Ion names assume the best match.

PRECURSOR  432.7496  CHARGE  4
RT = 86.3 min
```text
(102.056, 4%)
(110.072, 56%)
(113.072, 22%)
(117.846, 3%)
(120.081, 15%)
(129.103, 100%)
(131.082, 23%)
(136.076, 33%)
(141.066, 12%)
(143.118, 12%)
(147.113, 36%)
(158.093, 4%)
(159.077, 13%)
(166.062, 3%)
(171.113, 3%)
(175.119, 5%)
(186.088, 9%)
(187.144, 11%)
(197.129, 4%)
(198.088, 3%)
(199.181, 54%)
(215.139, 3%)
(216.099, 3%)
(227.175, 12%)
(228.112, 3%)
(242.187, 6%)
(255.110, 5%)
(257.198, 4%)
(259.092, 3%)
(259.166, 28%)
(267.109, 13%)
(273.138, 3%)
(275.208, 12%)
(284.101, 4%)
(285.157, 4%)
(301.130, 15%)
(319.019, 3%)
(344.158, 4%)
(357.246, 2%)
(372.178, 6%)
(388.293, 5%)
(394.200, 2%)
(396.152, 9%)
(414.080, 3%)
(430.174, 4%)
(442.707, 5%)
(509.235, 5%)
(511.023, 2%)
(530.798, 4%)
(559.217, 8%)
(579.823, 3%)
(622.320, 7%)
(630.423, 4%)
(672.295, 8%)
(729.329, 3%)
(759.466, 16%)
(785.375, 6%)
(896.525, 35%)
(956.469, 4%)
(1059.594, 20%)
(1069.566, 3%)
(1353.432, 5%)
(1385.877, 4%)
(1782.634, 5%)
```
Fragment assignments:
- y1 +K, 147.113
- y2 +K, 275.208
- y3 +L, 388.293
- y5 +EL, 630.423
- y6 +E, 759.466
- y7 +H, 896.525
- y8 +Y, 1059.594
- y9^2+ +V, 579.823
- b2 +II, 227.175
- y1-H2O, 129.103
- y2-H2O, 257.198
- a2, 199.181
- NAV internal, 285.157
- GTNA internal, 344.158
- EEL internal, 372.178
- HEE internal, 396.152
- YHE internal, 430.174
- HEEL internal, 509.235
- YHEE internal, 559.217
- immonium E, 102.056
- immonium H, 110.072
- immonium Y, 136.076
Peptide candidates:
* IIGTNAVYHEELLKK: 0.99
Mods: none
Chemical formula: C79H130N20O23
Monoisotopic mass: 1726.9618 Da
Precursor mass error: +4.3 ppm
Matched intensity: 60%
Bonds covered: 9 of 14
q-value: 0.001
Order not fixed by the main ion series: G3-A6, E11-L12

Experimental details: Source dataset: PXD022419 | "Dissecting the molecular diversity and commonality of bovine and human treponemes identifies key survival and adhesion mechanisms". The sample: organism: Treponema sp. T19; material: cell pellet. Digestion protease: trypsin. Mass spectrometer: Q Exactive.